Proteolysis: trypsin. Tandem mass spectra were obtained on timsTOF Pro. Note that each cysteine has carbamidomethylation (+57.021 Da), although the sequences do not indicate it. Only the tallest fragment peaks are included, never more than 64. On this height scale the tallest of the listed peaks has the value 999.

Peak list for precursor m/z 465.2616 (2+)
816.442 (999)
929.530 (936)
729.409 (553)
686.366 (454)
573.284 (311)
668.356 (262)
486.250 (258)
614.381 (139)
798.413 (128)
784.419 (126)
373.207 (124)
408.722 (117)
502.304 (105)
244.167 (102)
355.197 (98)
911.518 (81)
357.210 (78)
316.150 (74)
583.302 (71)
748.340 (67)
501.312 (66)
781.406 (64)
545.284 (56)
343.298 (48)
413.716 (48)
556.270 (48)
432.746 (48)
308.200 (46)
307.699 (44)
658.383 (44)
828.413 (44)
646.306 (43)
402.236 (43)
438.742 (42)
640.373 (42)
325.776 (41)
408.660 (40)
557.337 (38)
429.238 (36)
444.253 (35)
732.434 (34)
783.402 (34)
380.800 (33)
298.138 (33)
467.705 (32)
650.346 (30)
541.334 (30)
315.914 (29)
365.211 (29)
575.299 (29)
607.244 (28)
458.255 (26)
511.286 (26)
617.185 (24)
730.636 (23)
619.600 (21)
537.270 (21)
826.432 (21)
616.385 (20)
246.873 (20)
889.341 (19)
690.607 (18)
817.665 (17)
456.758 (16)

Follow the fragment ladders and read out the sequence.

Converting the precursor at m/z 465.2616 (2+) to neutral mass gives 928.509 Da.

In the y series, reading runs from the C-terminus and begins at water plus a proton (19.018):
y2 244.167: +225.149 = a gap that could be K + P
y3 373.207: +129.040 = E
y4 501.312: +128.105 = K
y5 614.381: +113.069 = L/I
y6 729.409: +115.028 = D
y7 816.442: +87.033 = S
Subtract the last y ion from the whole peptide (MH+): 113.07 = L/I

Starting from a proton (1.007), the b series reads from the N-terminus:
b 316.150: +315.143 = an unresolved gap
b 429.238: +113.088 = L/I
b 557.337: +128.099 = K
b 686.366: +129.029 = E
Final b -> MH+ less water: 225.14 = a gap that could be K + P

These steps get as far as LSDLKE(225.149 Da), leaving the gaps open. L = Leu or Ile.

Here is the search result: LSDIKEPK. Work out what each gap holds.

225.149 Da is PK, whose residues add up to 225.148.
Calculated mass 928.523 Da; observed 928.509 Da.

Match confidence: firm, 99%
Fragment matches:
  244.167 y2
  373.207 y3
  501.312 y4
  614.381 y5
  307.699 y5++
  729.409 y6
  365.211 y6++
  816.442 y7
  408.722 y7++
  316.150 b3
  429.238 b4
  557.337 b5
  686.366 b6
  355.197 y3-H2O
  298.138 b3-H2O
  668.356 b6-H2O
  456.758 parent-NH3++
  929.530 parent
  357.210 internal-DIK